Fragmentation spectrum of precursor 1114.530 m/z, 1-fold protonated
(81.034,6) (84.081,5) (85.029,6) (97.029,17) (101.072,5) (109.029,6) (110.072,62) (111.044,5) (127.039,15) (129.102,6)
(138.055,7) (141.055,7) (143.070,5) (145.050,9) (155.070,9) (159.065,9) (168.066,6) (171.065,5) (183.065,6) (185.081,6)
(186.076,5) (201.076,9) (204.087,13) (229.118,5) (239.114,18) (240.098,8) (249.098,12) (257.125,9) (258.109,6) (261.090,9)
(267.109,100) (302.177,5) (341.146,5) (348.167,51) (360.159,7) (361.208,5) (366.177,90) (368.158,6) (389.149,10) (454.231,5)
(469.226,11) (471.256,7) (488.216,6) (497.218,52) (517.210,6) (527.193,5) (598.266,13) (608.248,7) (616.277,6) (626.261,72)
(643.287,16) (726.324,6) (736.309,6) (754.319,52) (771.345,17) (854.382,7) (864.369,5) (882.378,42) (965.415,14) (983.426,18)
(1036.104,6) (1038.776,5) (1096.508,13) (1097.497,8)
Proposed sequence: HEVMEQQTL
Match confidence: 0.50
Close rivals: HEVMEQQTI (confidence 0.50)
I/L variants: identical fragment masses.
What each peak is (first sequence): 361.208 y3+ | 267.109 b2+ | 366.177 b3+ | 497.218 b4+ | 626.261 b5+ | 754.319 b6+ | 882.378 b7+ | 983.426 b8+ | 471.256 y4-H2O+ | 608.248 b5-H2O+ | 736.309 b6-H2O+ | 864.369 b7-H2O+ | 965.415 b8-H2O+ | 239.114 a2+ | 469.226 a4+ | 598.266 a5+ | 726.324 a6+ | 854.382 a7+ | 1096.508 precursor-H2O+ | 1097.497 precursor-NH3+ | 229.118 int EV | 240.098 int EQ-H2O | 257.125 int QQ | 258.109 int EQ | 261.090 int ME | 360.159 int EVM | 389.149 int MEQ | 488.216 int VMEQ | 517.210 int MEQQ | 101.072 imm Q | 110.072 imm H

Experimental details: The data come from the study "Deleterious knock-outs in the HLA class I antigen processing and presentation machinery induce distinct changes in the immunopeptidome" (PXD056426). Organism: Homo sapiens. Sample details: strain: HAP1; material: cultured cells; extract: HLA class I immunopeptides (W6/32 immunoprecipitation). Protease digestion: not performed. Data were collected with HCD fragmentation on Q Exactive HF.